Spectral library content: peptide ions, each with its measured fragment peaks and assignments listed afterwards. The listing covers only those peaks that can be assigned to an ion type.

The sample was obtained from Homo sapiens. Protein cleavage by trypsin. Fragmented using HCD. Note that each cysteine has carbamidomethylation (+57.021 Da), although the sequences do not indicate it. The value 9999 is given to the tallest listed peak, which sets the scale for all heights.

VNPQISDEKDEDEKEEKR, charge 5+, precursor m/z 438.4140
175.119;5746 y(1)
186.124;1133 a(2)
197.092;2342 b(2)-NH3
198.124;1102 PQ-CO internal
203.066;1367 SD internal
214.118;4113 b(2)
217.081;1098 DE-CO internal
226.119;9999 PQ internal
231.098;1451 EE-CO internal
241.082;4953 EE-H2O internal
245.077;1230 DE internal
259.093;2274 EE internal
303.214;3903 y(2)
345.200;2347 y(5)^2+
400.716;7236 y(6)-H2O^2+
409.722;8110 y(6)^2+
432.257;2519 y(3)
467.232;1682 y(7)^2+
478.896;4375 y(11)^3+
517.240;3623 y(12)^3+
531.756;1256 y(8)^2+
532.258;1344 y(8)^2+ 13C
541.262;2225 PQISD internal
546.249;8847 y(13)^3+
561.299;5331 y(4)
583.946;2275 y(14)^3+
589.270;5512 y(9)^2+
653.313;2455 y(10)^2+
689.398;1132 y(5)
708.836;1332 y(11)-H2O^2+
717.838;1315 y(11)^2+
718.340;1582 y(11)^2+ 13C
818.867;1576 y(13)^2+
Probability correct: 0.99